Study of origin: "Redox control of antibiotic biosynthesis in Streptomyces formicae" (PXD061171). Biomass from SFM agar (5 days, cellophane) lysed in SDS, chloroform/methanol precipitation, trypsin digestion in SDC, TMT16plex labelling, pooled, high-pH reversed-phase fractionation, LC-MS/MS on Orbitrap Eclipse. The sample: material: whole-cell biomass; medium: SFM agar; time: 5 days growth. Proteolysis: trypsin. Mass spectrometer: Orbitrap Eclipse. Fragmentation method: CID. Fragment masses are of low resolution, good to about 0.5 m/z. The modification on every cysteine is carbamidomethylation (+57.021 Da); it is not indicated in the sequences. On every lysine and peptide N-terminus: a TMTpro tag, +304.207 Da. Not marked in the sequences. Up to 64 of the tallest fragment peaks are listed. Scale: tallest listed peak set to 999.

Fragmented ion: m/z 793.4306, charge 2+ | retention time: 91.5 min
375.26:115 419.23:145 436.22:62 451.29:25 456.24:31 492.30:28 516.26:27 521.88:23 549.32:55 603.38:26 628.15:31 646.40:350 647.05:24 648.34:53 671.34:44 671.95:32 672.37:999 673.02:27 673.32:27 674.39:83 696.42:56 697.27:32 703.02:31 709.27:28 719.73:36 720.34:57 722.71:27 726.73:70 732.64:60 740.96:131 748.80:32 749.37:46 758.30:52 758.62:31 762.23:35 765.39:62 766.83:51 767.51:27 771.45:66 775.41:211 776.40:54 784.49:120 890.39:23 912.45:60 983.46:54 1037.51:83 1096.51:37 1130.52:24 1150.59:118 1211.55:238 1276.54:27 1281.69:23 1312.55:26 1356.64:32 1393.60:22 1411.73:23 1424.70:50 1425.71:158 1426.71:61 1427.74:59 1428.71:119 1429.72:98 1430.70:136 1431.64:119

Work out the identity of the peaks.
375.26 [y3 +TVR] | 603.38 [y5 +LD] | 674.39 [y6 +A] | 890.39 [y8 +SE] | 1037.51 [y9 +F] | 1150.59 [y10 +L] | 436.22 [b1 +M] | 549.32 [b2 +L] | 696.42 [b3 +F] | 912.45 [b5 +SE] | 983.46 [b6 +A] | 1096.51 [b7 +L] | 1211.55 [b8 +D] | 1312.55 [b9 +T] | 1411.73 [b10 +V] | 765.39 [b4-H2O] | 784.49 [parent-H2O²⁺] | 697.27 [b3 isotope]

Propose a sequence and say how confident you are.
MLFSEALDTVR - 99%

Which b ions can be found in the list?
b1, b2, b3, b5, b6, b7, b8, b9 and b10.

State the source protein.
Enoyl-CoA hydratase/isomerase family protein (J4032_14455, A0ABY3WLX7), residues 636 to 646; number of other genes with the same peptide: 1.

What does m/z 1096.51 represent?
Peak m/z 1096.51 -> b7: the first 7 residues (MLFSEAL), charge 1+.

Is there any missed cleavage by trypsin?
No.